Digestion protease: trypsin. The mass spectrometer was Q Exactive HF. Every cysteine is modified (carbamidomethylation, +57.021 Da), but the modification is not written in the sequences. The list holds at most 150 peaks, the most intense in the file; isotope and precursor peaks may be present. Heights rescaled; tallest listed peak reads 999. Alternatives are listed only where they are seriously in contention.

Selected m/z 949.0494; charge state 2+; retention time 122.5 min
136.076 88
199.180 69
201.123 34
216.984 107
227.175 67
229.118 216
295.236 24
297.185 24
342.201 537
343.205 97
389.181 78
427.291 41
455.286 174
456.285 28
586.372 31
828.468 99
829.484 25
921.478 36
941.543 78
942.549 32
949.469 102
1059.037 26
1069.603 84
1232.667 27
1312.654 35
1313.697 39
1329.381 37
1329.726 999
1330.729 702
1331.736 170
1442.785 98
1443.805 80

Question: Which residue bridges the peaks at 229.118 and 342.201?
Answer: That is a gap of 113.083, so it matches leucine or isoleucine (L/I) (residue mass 113.084).

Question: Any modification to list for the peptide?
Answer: Modifications to report: none.

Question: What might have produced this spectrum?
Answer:
1. IDLLLPYQINQALLNR (confidence 0.99)

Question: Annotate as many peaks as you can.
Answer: 136.076 Y immonium, 199.180 internal-LL-28, 201.123 a2, 227.175 internal-LL, 229.118 b2, 342.201 b3, 343.205 b3+i, 389.181 internal-PYQ, 427.291 a4, 455.286 b4, 456.285 b4+i, 586.372 y5, 828.468 y7, 941.543 y8, 942.549 y8+i, 1069.603 y9, 1232.667 y10, 1329.726 y11, 1330.729 y11+i, 1331.736 y11+2i